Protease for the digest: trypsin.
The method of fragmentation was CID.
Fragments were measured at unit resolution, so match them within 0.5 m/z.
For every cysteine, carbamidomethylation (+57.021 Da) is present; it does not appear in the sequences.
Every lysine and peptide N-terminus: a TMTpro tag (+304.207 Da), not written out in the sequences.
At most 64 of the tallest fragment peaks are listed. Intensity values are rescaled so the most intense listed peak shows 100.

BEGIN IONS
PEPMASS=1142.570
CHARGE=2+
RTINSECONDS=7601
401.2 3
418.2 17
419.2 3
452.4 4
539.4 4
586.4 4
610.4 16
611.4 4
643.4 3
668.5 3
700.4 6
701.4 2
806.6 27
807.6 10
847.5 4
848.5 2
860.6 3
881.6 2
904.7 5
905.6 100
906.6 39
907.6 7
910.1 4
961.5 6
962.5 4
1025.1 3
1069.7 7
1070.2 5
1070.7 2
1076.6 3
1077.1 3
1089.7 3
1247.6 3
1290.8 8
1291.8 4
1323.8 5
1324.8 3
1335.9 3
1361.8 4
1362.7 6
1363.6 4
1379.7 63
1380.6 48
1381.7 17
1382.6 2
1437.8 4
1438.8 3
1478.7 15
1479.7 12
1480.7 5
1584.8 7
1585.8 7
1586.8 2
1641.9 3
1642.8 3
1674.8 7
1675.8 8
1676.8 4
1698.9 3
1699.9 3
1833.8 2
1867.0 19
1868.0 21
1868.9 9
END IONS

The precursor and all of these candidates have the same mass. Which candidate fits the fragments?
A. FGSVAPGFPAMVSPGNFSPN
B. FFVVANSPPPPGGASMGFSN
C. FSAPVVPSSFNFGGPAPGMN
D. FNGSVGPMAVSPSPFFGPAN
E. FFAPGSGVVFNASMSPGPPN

Answer: C
Matched b and y ions stand at 1 for A, 4 for B, 21 for C, 1 for D and 2 for E.

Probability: 0.99
Assigned peaks: y4 (418.2), y6 (586.4), y7 (643.4), y8 (700.4), y9 (847.5), y10 (961.5), y14 (1379.7), y15 (1478.7), y17 (1674.8), b1 (452.4), b2 (539.4), b3 (610.4), b5 (806.6), b6 (905.6), b8 (1089.7), b10 (1323.8), b11 (1437.8), b12 (1584.8), b13 (1641.9), b14 (1698.9), b16 (1867.0), y4-NH3 (401.2), y14-H2O (1361.8), y14-NH3 (1362.7), y4 isotope (419.2), b3 isotope (611.4), y8 isotope (701.4), b5 isotope (807.6), y9 isotope (848.5), b6 isotope (906.6), y10 isotope (962.5), b10 isotope (1324.8), y14-NH3 isotope (1363.6), y14 isotope (1380.6), b11 isotope (1438.8), y15 isotope (1479.7), b12 isotope (1585.8), b13 isotope (1642.8), y17 isotope (1675.8), b14 isotope (1699.9), b16 isotope (1868.0)